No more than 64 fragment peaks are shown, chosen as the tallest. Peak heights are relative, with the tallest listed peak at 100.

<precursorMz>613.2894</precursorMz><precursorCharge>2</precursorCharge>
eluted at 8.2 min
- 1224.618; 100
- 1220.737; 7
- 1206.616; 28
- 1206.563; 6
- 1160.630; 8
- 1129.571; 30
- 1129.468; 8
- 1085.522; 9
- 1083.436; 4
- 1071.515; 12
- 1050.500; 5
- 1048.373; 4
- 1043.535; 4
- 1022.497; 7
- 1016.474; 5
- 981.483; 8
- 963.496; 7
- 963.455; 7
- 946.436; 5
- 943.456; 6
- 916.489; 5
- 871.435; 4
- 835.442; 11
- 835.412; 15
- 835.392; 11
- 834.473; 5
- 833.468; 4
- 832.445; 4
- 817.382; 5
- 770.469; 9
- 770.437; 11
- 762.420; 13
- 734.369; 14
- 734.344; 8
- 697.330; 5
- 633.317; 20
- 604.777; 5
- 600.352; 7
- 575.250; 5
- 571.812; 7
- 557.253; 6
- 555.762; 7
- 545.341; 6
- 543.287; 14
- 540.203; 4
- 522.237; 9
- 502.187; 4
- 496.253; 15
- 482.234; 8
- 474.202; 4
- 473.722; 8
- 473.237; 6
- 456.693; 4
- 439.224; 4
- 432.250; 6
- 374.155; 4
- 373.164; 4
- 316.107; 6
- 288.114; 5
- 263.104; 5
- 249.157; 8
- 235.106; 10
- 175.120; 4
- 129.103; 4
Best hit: DFQTTHGYTR
Confidence in the match: 99%
Mods: none
Precursor mass error: +9.7 ppm
Explained intensity: 25%
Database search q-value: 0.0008
Measured neutral mass: 1224.564 Da
Order taken from the database: Y8-T9
Matched peaks:
- 1224.618; 100 <?>
- 1220.737; 7 <?>
- 1206.616; 28 <?>
- 1206.563; 6 <?>
- 1160.630; 8 <?>
- 1129.571; 30 <?>
- 1129.468; 8 <?>
- 1085.522; 9 <?>
- 1083.436; 4 <?>
- 1071.515; 12 <?>
- 1050.500; 5 <?>
- 1048.373; 4 <?>
- 1043.535; 4 <?>
- 1022.497; 7 <?>
- 1016.474; 5 <?>
- 981.483; 8 <?>
- 963.496; 7 <?>
- 963.455; 7 <y8>
- 946.436; 5 <y8-NH3>
- 943.456; 6 <?>
- 916.489; 5 <?>
- 871.435; 4 <?>
- 835.442; 11 <?>
- 835.412; 15 <y7>
- 835.392; 11 <?>
- 834.473; 5 <?>
- 833.468; 4 <?>
- 832.445; 4 <?>
- 817.382; 5 <y7-H2O>
- 770.469; 9 <?>
- 770.437; 11 <?>
- 762.420; 13 <?>
- 734.369; 14 <y6>
- 734.344; 8 <?>
- 697.330; 5 <?>
- 633.317; 20 <y5>
- 604.777; 5 <p-NH3 2+>
- 600.352; 7 <?>
- 575.250; 5 <b5-H2O>
- 571.812; 7 <?>
- 557.253; 6 <?>
- 555.762; 7 <y9 2+>
- 545.341; 6 <?>
- 543.287; 14 <?>
- 540.203; 4 <?>
- 522.237; 9 <?>
- 502.187; 4 <?>
- 496.253; 15 <y4>
- 482.234; 8 <y8 2+>
- 474.202; 4 <b4-H2O>
- 473.722; 8 <y8-NH3 2+>
- 473.237; 6 <y8-H2O 2+>
- 456.693; 4 <?>
- 439.224; 4 <y3>
- 432.250; 6 <?>
- 374.155; 4 <?>
- 373.164; 4 <?>
- 316.107; 6 <?>
- 288.114; 5 <?>
- 263.104; 5 <b2>
- 249.157; 8 <?>
- 235.106; 10 <a2>
- 175.120; 4 <y1>
- 129.103; 4 <?>

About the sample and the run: The digest was prepared with trypsin. Run on Q Exactive HF.